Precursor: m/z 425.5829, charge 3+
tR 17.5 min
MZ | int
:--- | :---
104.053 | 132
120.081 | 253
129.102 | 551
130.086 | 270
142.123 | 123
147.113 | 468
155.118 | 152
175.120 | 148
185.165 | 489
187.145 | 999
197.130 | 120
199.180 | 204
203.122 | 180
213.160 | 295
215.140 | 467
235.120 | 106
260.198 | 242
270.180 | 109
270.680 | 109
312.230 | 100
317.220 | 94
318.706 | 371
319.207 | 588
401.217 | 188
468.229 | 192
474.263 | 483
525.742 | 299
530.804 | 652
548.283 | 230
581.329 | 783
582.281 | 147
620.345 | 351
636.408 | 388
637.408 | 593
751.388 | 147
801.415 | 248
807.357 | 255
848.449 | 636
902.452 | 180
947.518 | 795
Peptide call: ITIVTDRSELK (confidence 0.99)
Mods: none
Chemical formula: C55H99N15O19
Calculated monoisotopic mass: 1273.7242 Da
Precursor mass error: +2.1 ppm
Explained intensity: 55%
Bond coverage: 6 of 10
From protein: Thioredoxin reductase (trxB, Q6LYN1)
Species: Methanococcus maripaludis
Observed mass: 1273.727 Da
Residues the ladder does not order: T5-E9
What each peak is: 129.102 [y1-H2O]; 130.086 [y1-NH3]; 147.113 [y1]; 185.165 [internal-IV-CO]; 187.145 [a2]; 197.130 [b2-H2O]; 213.160 [internal-IV]; 215.140 [b2]; 260.198 [y2]; 474.263 [y8++]; 530.804 [y9++]; 581.329 [y10++]; 848.449 [y7]; 947.518 [y8]

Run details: The study covers Nitratidesulfovibrio vulgaris str. Hildenborough and Methanococcus maripaludis S2. Sample details: treatment: monoculture; material: whole cells; medium: CCMA medium, anaerobic, 37 °C; time: stationary phase. Proteins were cut into peptides with trypsin. Spectra were acquired by HCD fragmentation; the instrument was Orbitrap Exploris 480.